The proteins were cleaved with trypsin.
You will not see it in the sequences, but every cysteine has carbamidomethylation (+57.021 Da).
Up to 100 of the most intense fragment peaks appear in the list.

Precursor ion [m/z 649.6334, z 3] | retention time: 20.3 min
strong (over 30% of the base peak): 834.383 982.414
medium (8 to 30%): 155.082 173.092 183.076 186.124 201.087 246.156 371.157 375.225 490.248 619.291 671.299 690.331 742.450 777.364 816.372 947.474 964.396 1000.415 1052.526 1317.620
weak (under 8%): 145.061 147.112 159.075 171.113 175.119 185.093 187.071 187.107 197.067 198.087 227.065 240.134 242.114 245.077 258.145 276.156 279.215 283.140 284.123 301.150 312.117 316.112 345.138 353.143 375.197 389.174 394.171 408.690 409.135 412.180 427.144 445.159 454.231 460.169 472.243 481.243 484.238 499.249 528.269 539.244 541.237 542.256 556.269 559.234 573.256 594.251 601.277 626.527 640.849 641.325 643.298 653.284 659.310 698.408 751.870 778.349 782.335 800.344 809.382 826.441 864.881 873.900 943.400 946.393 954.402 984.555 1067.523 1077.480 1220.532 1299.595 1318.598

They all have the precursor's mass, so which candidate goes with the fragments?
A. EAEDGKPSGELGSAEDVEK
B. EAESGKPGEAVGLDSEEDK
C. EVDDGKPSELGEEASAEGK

Selected: A, EAEDGKPSGELGSAEDVEK. A count of matched b and y ions gives 17 for A, 4 for B and 1 for C.

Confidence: 99%
Matched peaks: 834.383 = y8, 982.414 = b10-18, 777.364 = y7, 1317.620 = y13, 690.331 = y6, 183.076 = b2-18, 173.092 = a2, 619.291 = y5, 490.248 = y4, 201.087 = b2, 816.372 = y8-18, 371.157 = int(PSGE), 947.474 = y9, 186.124 = int(GK), 1000.415 = b10, 375.225 = y3, 1299.595 = y13-18, 276.156 = y2, 659.310 = y13^2, 809.382 = y16^2, 258.145 = y2-18, 312.117 = b3-18, 873.900 = y17^2, 147.112 = y1, 751.870 = y15^2, 245.077 = int(ED), 484.238 = int(PSGEL), 301.150 = y5-18^2, 472.243 = y4-18, 171.113 = int(LG), 159.075 = int(SA), 427.144 = b4-18, 601.277 = y5-18, 408.690 = y8-18^2, 227.065 = int(ED-18), 316.112 = int(AED), 145.061 = int(SG), 345.138 = int(GSAE), 445.159 = b4, 187.071 = int(GE), 185.093 = int(PS), 242.114 = int(PSG)